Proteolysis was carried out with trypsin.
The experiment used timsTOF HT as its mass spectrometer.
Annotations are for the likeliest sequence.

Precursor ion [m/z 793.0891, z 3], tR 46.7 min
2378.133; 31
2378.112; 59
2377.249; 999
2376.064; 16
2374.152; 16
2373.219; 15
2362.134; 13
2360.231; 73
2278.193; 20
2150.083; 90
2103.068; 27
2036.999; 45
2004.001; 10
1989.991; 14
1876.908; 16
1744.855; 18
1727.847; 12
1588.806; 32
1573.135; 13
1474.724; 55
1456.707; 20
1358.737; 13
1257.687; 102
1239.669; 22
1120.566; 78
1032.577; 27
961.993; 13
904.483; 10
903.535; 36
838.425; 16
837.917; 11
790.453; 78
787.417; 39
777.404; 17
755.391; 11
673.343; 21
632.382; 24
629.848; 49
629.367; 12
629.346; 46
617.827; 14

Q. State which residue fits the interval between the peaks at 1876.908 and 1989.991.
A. gap=113.083; residue=leucine or isoleucine (L/I); residue mass=113.084

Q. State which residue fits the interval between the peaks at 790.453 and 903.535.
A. Delta = 113.082; match: leucine or isoleucine (L/I) (residue mass 113.084).

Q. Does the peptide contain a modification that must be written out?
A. The answer is no.

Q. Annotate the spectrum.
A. parent (2377.249), y11 (1257.687), y18 (2150.083), b9 (1120.566), y7 (790.453), b12 (1474.724), y11^2 13C (629.848), y11^2 (629.346), y17 (2036.999), parent-NH3^3 (787.417), y8 (903.535), b18 (2103.068), y9 (1032.577), y5 (632.382), y11-H2O (1239.669), b11^2 (673.343), b12-H2O (1456.707), y19 (2278.193), b14^2 13C (838.425), b16 (1876.908), b17 (1989.991), y12 (1358.737), b15-H2O (1727.847), b14^2 (837.917)

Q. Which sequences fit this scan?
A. VKIDDREYTPQEISAMILQK
Reliability: 99%

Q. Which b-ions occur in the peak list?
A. b9, b11, b12, b14, b16, b17 and b18.

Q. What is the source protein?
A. Chaperone protein DnaK (dnaK, A0A3M7LBM4), residues 101 to 120.

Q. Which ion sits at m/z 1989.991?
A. mz=1989.991; ion=b17; description=the first 17 residues (VKIDDREYTPQEISAMI), charge 1+